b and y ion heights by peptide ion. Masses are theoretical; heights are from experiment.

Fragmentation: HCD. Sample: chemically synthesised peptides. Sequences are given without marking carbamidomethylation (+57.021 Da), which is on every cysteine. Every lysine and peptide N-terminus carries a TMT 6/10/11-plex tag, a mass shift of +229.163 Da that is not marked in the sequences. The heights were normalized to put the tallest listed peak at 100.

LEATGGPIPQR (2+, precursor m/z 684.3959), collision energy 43
175.12 61 y1
303.18 3 y2
343.25 41 b1
400.23 44 y3
472.30 51 b2
513.31 2 y4
543.33 25 b3
610.37 8 y5
644.38 16 b4
667.39 11 y6
701.40 22 b5
724.41 14 y7
758.42 100 b6
825.46 12 y8
855.48 12 b7
896.49 28 y9
968.56 15 b8
1025.54 23 y10

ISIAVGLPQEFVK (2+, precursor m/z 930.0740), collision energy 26
343.25 33 b1
376.28 39 y1
430.29 10 b2
475.34 11 y2
543.37 26 b3
614.41 36 b4
622.41 13 y3
713.48 44 b5
751.46 6 y4
770.50 27 b6
883.58 84 b7
976.57 100 y6
1089.65 11 y7
1108.69 4 b9
1146.67 55 y8
1245.74 20 y9
1316.78 24 y10
1384.80 8 b11
1429.86 4 y11
1483.87 17 b12
1516.89 21 y12

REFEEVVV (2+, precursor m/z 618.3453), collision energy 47
118.09 13 y1
217.15 14 y2
386.27 19 b1
396.22 83 b4++
460.74 100 b5++
510.27 9 b6++
515.31 8 b2
662.38 9 b3
791.42 41 b4
920.47 56 b5
1019.54 5 b6

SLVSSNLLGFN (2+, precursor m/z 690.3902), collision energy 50
133.06 40 y1
280.13 5 y2
317.20 62 b1
430.29 100 b2
529.35 74 b3
616.39 42 b4
703.42 32 b5
817.46 48 b6
930.55 4 b7

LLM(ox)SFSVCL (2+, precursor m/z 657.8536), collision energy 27
132.10 4 y1
292.13 100 y2
343.25 2 b1
391.20 7 y3
456.34 2 b2
478.23 3 y4
603.37 7 b3
690.41 7 b4
837.47 20 b5
924.51 34 b6
1023.57 63 b7

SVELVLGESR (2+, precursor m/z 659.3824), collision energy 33
175.12 22 y1
262.15 100 y2
317.20 21 b1
391.19 2 y3
416.27 13 b2
448.22 8 y4
545.31 27 b3
561.30 9 y5
658.40 39 b4
660.37 19 y6
757.47 44 b5
773.45 14 y7
870.55 18 b6
902.49 11 y8
927.57 11 b7
1001.56 11 y9
1056.61 27 b8
1143.65 7 b9